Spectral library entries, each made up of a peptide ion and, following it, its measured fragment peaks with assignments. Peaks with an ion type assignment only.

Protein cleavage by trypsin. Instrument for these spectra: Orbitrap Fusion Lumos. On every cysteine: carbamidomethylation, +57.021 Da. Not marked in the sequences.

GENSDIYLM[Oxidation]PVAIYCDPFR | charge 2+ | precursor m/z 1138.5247
169.134 3 (internal-PV-CO)
175.119 10 (y1)
184.071 3 (internal-NS-H2O)
187.071 5 (b2)
197.128 4 (internal-PV)
202.082 7 (internal-NS)
249.159 5 (internal-IY-CO)
268.166 4 (internal-PVA)
277.154 6 (internal-IY)
301.116 5 (b3)
317.109 8 (internal-NSD)
402.214 8 (y3-NH3)
419.240 83 (y3)
430.191 3 (internal-NSDI)
485.163 6 (b5-H2O)
486.154 3 (b5-NH3)
503.171 5 (b5)
534.269 3 (y4)
598.247 3 (b6-H2O)
599.235 3 (b6-NH3)
616.256 4 (b6)
694.292 5 (y5)
779.329 4 (b7)
857.363 16 (y6)
892.415 4 (b8)
970.450 6 (y7)
1041.487 15 (y8)
1106.520 6 (precursor-CH4SO++)
1237.605 100 (y10)
1320.637 41 (y11-CH4SO)
1433.718 30 (y12-CH4SO)
1596.791 32 (y13-CH4SO)
1709.883 6 (y14-CH4SO)
Probability correct: 99%

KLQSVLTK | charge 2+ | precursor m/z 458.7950
101.107 6 (a1)
129.101 100 (y1-H2O)
130.086 24 (y1-NH3)
147.112 41 (y1)
230.149 9 (y2-H2O)
248.159 33 (y2)
315.166 8 (internal-QSV)
361.243 13 (y3)
428.251 8 (internal-LQSV)
547.343 18 (y5)
556.343 15 (b5)
657.389 6 (y6-H2O)
658.374 16 (y6-NH3)
669.428 6 (b6)
770.473 7 (b7)
788.482 38 (y7)
Probability correct: 99%

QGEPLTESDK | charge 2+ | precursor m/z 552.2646
129.103 15 (y1-H2O)
130.087 5 (y1-NH3)
147.113 14 (y1)
158.093 4 (a2)
168.077 9 (b2-H2O)
169.062 8 (b2-NH3)
183.150 10 (internal-PL-CO)
186.088 7 (b2)
199.072 4 (internal-ES-H2O)
211.145 6 (internal-PL)
217.083 3 (internal-ES)
227.104 4 (internal-EP)
231.099 4 (internal-TE)
262.140 7 (y2)
294.183 4 (internal-PLT-H2O)
297.120 14 (b3-H2O)
298.105 11 (b3-NH3)
312.193 4 (internal-PLT)
315.132 11 (b3)
349.171 19 (y3)
395.155 5 (b4-NH3)
441.236 3 (internal-EPLT)
460.206 6 (y4-H2O)
478.216 12 (y4)
507.256 3 (b5-H2O)
561.253 3 (y5-H2O)
579.263 48 (y5)
643.295 8 (internal-PLTESD)
692.351 19 (y6)
737.351 5 (b7-H2O)
771.389 14 (y7-H2O)
789.397 100 (y7)
900.432 3 (y8-H2O)
918.438 5 (y8)
939.407 8 (b9-H2O)
975.464 10 (y9)
Probability correct: 99%

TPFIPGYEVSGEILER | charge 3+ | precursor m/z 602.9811
175.119 11 (y1)
183.149 6 (internal-IP-CO)
211.144 4 (internal-IP)
243.134 3 (internal-EI)
245.129 4 (internal-PF)
274.104 6 (internal-SGE)
304.161 6 (y2)
318.145 4 (internal-PGY)
346.176 18 (b3)
358.213 3 (internal-PFI)
400.217 3 (y3-NH3)
417.246 16 (y3)
431.265 6 (a4)
447.188 19 (internal-PGYE)
459.260 17 (b4)
530.330 24 (y4)
613.333 15 (b6)
633.289 3 (internal-PGYEVS)
659.370 12 (y5)
716.394 57 (y6)
748.402 5 (a7)
776.399 14 (b7)
785.412 6 (y7-H2O)
803.426 100 (y7)
853.439 3 (y15++)
877.441 5 (a8)
887.428 3 (b8-H2O)
902.493 22 (y8)
905.441 30 (b8)
1004.507 3 (b9)
1031.531 4 (y9)
Probability correct: 99%

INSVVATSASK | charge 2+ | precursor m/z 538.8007
129.102 7 (y1-H2O)
147.113 5 (y1)
211.108 13 (b2-NH3)
228.135 31 (b2)
234.145 9 (y2)
301.151 7 (internal-NSV)
305.183 10 (y3)
315.167 14 (b3)
392.214 19 (y4)
493.262 23 (y5)
546.286 6 (y6-H2O)
564.300 49 (y6)
663.367 100 (y7)
762.436 20 (y8)
831.452 10 (y9-H2O)
849.463 81 (y9)
963.505 45 (y10)
Probability correct: 99%